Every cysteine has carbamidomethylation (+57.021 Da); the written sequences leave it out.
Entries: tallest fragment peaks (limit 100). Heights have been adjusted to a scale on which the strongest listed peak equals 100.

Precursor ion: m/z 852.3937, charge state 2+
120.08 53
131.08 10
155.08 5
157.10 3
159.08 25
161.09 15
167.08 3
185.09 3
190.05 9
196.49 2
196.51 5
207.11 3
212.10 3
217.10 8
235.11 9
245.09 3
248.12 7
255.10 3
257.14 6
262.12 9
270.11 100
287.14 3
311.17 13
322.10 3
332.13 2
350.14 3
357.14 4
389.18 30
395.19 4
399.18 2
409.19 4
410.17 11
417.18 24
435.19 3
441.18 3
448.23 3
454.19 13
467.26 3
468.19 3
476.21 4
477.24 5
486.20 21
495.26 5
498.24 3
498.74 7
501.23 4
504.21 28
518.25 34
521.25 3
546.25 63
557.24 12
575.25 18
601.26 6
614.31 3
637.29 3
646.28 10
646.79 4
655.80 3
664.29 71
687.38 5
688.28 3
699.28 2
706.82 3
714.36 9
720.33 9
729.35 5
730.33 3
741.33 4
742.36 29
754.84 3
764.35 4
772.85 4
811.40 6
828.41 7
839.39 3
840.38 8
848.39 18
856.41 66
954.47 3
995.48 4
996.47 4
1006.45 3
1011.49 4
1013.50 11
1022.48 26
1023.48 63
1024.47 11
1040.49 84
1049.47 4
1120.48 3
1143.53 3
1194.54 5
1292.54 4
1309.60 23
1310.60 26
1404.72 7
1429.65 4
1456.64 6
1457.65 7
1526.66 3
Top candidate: FNFHPVNPSPGDFSAA - 99%
Modifications: none
Theoretical neutral mass: 1702.7740 Da
Precursor error: -0.7 ppm
Cleavages seen: 10 of 15
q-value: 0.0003
Protein match: tyrosinase (SMACR_01459, A0A8S8ZTB1)
Position in protein: 264-279
Organism: Sordaria macrospora
Measured neutral mass: 1702.773 Da
Peptide ends: one end was not made by the enzyme
Order taken from the database: F1-N2, P5-V6, P10-D12
Fragment annotation: int SA-CO at 131.08 | int PG at 155.08 | int PS-CO at 157.10 | int SA at 159.08 | y2 at 161.09 | int PS-H2O at 167.08 | int PS at 185.09 | int FS-CO at 207.11 | int NP at 212.10 | int FS-H2O at 217.10 | int FS at 235.11 | b2-NH3 at 245.09 | y3 at 248.12 | b2 at 262.12 | int PGD at 270.11 | int PVN at 311.17 | int DFS-H2O at 332.13 | int DFS at 350.14 | int SPGD at 357.14 | y4 at 395.19 | int NFH at 399.18 | b3 at 409.19 | int PGDF at 417.18 | int HPVN at 448.23 | int PSPGD at 454.19 | b8²⁺ at 477.24 | int PVNPS at 495.26 | int PGDFS at 504.21 | a4 at 518.25 | b4 at 546.25 | int PGDFSA at 575.25 | int PSPGDF at 601.26 | y7-H2O at 646.28 | b12-NH3²⁺ at 646.79 | y7 at 664.29 | b13-NH3²⁺ at 720.33 | b6 at 742.36 | a7 at 828.41 | b7-NH3 at 839.39 | y9 at 848.39 | b7 at 856.41 | b9-H2O at 1022.48 | b9-NH3 at 1023.48 | b9 at 1040.49 | b12 at 1309.60 | b12 13C at 1310.60 | b14-NH3 at 1526.66

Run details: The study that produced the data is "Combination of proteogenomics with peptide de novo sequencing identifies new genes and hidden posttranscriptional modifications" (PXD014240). Organism(s): Sordaria macrospora. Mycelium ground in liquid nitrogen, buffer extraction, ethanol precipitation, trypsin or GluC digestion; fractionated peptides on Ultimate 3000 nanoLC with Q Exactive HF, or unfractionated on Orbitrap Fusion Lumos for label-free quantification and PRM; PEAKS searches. Recorded for this sample: strain: R19027 (wild type); genotype: wild type; genome: PRJNA391581; material: mycelium; time: 7 days; medium: BMM liquid medium; method: trypsin digestion, pH 8. Proteins were digested with trypsin.